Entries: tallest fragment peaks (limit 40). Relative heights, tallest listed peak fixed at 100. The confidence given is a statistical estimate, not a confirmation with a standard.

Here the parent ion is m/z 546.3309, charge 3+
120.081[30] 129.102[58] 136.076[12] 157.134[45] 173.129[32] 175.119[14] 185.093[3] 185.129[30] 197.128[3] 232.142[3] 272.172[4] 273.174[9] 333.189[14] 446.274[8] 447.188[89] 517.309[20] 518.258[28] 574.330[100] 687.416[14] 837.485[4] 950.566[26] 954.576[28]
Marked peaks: 175.119 [y1 +R]; 232.142 [y2 +G]; 333.189 [y3 +T]; 446.274 [y4 +I]; 517.309 [y5 +A]; 574.330 [y6 +G]; 687.416 [y7 +I]; 954.576 [y10 +PGI]; 185.129 [b2 +AL]; 837.485 [b9]; 950.566 [b10 +I]; 157.134 [a2]
Rank 1: ALLDAKAPGIIGAITGR (high)
PTMs: none
Molecular formula: C73H129N21O21
Calculated mass: 1635.9672 Da
Precursor error: +2.2 ppm
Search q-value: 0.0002
From protein: 1-(5-phosphoribosyl)-5-[(5-phosphoribosylamino)methylideneamino] imidazole-4-carboxamide isomerase (hisA, Q88R42)
Organism: Pseudomonas putida
Precursor neutral mass: 1635.971 Da
Residues the ladder does not order: A1-L2, L3-A7, P8-G9

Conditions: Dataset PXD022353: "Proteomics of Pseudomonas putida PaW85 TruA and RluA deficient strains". In terms of species, the sample is from Pseudomonas putida KT2440. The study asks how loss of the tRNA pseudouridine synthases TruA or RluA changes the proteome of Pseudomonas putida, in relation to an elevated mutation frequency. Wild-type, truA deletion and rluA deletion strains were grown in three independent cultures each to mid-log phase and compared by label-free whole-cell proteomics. Sample conditions: strain: PaW85 (KT2440 isogenic); material: whole cells; genotype: truA deletion; medium: M9 glucose + casamino acids; time: mid-log phase. Protease: trypsin. Mass spectrometer used: LTQ Orbitrap XL.